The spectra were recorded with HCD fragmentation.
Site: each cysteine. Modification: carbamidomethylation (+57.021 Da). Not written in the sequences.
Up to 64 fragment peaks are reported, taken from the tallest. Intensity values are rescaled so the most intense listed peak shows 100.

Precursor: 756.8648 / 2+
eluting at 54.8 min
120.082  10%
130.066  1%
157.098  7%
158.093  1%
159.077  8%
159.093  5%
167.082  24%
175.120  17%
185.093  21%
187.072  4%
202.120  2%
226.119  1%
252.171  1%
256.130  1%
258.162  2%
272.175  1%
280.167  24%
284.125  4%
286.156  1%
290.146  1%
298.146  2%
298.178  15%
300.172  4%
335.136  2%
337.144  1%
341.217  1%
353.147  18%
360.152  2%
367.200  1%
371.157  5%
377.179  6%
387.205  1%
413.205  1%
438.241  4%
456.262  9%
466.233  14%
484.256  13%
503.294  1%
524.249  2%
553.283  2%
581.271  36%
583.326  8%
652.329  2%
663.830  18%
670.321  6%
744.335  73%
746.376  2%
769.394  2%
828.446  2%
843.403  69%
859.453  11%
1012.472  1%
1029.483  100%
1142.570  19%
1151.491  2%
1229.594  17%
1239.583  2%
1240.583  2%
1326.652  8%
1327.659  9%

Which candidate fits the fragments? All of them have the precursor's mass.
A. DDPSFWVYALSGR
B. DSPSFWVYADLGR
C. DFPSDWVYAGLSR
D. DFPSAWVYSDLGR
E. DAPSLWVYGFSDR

Answer: E
Matching the b and y ions to the spectrum gives 2 for A, 1 for B, 3 for C, 2 for D and 17 for E.

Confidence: almost certain, 99%
Ion assignments: 1029.483 (y8); 744.335 (y6); 843.403 (y7); 581.271 (y5); 167.082 (int(PS-H2O)); 280.167 (int(PSL-H2O)); 185.093 (int(PS)); 1142.570 (y9); 663.830 (y11^2+); 353.147 (b4-H2O); 1229.594 (y10); 175.120 (y1); 298.178 (int(PSL)); 466.233 (b5-H2O); 484.256 (int(PSLW)); 120.082 (imm(F)); 1327.659 (y11 M+1); 583.326 (int(PSLWV)); 1326.652 (y11); 159.077 (a2); 157.098 (int(PS-CO)); 670.321 (b6); 377.179 (y3); 371.157 (b4); 159.093 (imm(W)); 284.125 (b3); 300.172 (int(LW)); 187.072 (b2); 524.249 (y4); 769.394 (b7); 258.162 (int(WV-CO)); 360.152 (y3-NH3); 290.146 (y2); 387.205 (int(SLW)); 158.093 (y1-NH3); 272.175 (int(LW-CO)); 286.156 (int(WV)); 256.130 (a3)